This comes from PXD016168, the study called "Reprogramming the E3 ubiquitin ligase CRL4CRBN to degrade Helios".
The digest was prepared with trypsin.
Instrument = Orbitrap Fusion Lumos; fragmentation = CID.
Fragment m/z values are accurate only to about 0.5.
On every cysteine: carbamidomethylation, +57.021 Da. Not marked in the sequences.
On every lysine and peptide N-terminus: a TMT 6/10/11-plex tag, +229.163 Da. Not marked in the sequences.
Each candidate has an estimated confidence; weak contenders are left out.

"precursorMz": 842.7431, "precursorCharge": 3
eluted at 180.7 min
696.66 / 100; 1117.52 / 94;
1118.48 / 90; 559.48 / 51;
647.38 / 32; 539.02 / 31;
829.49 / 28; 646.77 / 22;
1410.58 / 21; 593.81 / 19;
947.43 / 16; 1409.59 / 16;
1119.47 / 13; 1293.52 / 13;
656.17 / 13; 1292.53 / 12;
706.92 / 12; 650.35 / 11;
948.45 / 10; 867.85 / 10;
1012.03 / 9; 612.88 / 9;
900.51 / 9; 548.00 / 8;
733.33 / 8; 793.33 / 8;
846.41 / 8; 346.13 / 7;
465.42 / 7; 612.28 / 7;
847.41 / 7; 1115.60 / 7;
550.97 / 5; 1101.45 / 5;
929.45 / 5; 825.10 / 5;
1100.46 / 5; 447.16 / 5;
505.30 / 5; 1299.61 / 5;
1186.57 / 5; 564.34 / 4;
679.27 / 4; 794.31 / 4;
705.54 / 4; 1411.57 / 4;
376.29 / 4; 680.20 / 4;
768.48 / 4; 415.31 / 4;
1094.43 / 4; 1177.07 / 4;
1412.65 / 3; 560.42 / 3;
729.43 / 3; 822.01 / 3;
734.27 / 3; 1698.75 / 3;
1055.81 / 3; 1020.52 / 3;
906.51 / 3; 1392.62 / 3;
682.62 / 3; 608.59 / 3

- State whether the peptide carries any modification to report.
  Nope.

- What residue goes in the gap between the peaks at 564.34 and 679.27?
  Gap of 114.93 observed, consistent with residue mass 115.03 for aspartate (D).

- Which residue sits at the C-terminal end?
  R, arginine.

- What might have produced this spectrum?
  CDIDITFESVPNLNDFNQR
How sure: confident
Next best: none found

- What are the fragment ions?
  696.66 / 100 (b10-H2O^2); 1117.52 / 94 (y9);
1118.48 / 90 (unassigned); 559.48 / 51 (y9^2);
647.38 / 32 (unassigned); 539.02 / 31 (unassigned);
829.49 / 28 (unassigned); 646.77 / 22 (b9-H2O^2);
1410.58 / 21 (unassigned); 593.81 / 19 (unassigned);
947.43 / 16 (b6); 1409.59 / 16 (b10);
1119.47 / 13 (unassigned); 1293.52 / 13 (unassigned);
656.17 / 13 (b9^2); 1292.53 / 12 (b9-H2O);
706.92 / 12 (unassigned); 650.35 / 11 (unassigned);
948.45 / 10 (b6 13C); 867.85 / 10 (b13^2);
1012.03 / 9 (unassigned); 612.88 / 9 (unassigned);
900.51 / 9 (unassigned); 548.00 / 8 (b7^2);
733.33 / 8 (b4); 793.33 / 8 (y6);
846.41 / 8 (b5); 346.13 / 7 (unassigned);
465.42 / 7 (unassigned); 612.28 / 7 (unassigned);
847.41 / 7 (unassigned); 1115.60 / 7 (unassigned);
550.97 / 5 (unassigned); 1101.45 / 5 (unassigned);
929.45 / 5 (b6-H2O); 825.10 / 5 (unassigned);
1100.46 / 5 (y9-NH3); 447.16 / 5 (unassigned);
505.30 / 5 (b2); 1299.61 / 5 (unassigned);
1186.57 / 5 (unassigned); 564.34 / 4 (y4);
679.27 / 4 (y5); 794.31 / 4 (y6 13C);
705.54 / 4 (b10^2); 1411.57 / 4 (unassigned);
376.29 / 4 (unassigned); 680.20 / 4 (unassigned);
768.48 / 4 (unassigned); 415.31 / 4 (unassigned);
1094.43 / 4 (b7); 1177.07 / 4 (unassigned);
1412.65 / 3 (unassigned); 560.42 / 3 (unassigned);
729.43 / 3 (unassigned); 822.01 / 3 (unassigned);
734.27 / 3 (b4 13C); 1698.75 / 3 (unassigned);
1055.81 / 3 (unassigned); 1020.52 / 3 (y8);
906.51 / 3 (y7); 1392.62 / 3 (unassigned);
682.62 / 3 (unassigned); 608.59 / 3 (unassigned)

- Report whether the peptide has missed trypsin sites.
  Zero.

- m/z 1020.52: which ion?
  Assignment for m/z 1020.52: y8, i.e. the last 8 residues (NLNDFNQR), charge 1+.

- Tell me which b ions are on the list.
  b2, b4, b5, b6, b7, b9, b10 and b13.